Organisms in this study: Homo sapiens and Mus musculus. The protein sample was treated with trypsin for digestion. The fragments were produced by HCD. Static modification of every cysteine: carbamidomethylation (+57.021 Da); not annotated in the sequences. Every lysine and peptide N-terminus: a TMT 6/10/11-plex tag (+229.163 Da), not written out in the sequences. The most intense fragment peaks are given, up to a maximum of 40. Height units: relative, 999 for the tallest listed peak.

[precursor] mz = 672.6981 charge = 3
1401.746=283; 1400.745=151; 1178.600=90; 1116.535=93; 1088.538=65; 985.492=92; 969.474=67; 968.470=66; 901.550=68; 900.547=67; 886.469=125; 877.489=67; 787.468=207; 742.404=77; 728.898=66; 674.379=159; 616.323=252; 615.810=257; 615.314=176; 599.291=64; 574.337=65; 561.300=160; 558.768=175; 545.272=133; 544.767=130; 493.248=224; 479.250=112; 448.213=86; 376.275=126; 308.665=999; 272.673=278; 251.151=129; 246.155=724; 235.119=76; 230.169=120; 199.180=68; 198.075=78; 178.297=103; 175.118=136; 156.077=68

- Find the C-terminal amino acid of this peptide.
  Arginine (R).

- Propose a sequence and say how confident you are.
  - RDDPSGQMLLLLSDAR, almost certain

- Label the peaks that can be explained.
  - y1, 175.118
- y2, 246.155
- y4, 448.213
- y5, 561.300
- y6, 674.379
- y7, 787.468
- y8, 900.547
- y13, 1400.745
- b2^2+, 251.151
- b3, 616.323
- b3^2+, 308.665
- b7, 985.492
- b7^2+, 493.248
- b8, 1116.535
- b8^2+, 558.768
- b9^2+, 615.314
- b3-17, 599.291
- b7-17, 968.470
- a8, 1088.538
- cleaved tag, 230.169
- y8 isotope, 901.550
- b7-17 isotope, 969.474

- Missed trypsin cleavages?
  1, namely after R1.